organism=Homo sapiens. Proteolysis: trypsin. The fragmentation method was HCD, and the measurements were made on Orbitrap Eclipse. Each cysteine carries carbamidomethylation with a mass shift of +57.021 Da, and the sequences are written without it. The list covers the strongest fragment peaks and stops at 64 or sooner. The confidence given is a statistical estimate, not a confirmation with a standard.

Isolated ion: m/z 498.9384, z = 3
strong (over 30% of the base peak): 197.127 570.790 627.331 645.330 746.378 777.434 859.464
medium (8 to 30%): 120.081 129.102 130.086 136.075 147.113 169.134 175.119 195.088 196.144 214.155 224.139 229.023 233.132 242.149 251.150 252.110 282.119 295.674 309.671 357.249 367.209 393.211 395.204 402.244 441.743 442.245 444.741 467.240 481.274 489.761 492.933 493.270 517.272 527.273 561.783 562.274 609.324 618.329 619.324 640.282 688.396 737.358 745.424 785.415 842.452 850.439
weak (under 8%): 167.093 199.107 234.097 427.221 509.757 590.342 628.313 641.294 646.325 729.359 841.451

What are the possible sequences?
QLLSGHLTQDQVR (confidence 99%)

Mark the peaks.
{"167.093": "int(GH-28)", "175.119": "y1", "195.088": "int(GH)", "214.155": "a2", "224.139": "b2-18", "242.149": "b2", "251.150": "int(HL)", "282.119": "int(SGH)", "309.671": "b6-18^2", "395.204": "int(LSGH)", "402.244": "y3", "481.274": "b5-18", "489.761": "y8-18^2", "492.933": "prec-18^3", "493.270": "prec-18^3 iso1", "517.272": "y4", "527.273": "y9^2", "561.783": "y10-18^2", "562.274": "y10-17^2", "570.790": "y10^2", "618.329": "b6-18", "619.324": "b6-17", "627.331": "y11^2", "645.330": "y5", "746.378": "y6", "841.451": "y7-18", "859.464": "y7"}

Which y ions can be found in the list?
y1, y3, y4, y5, y6, y7, y9, y10 and y11.

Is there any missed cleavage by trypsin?
No missed cleavages.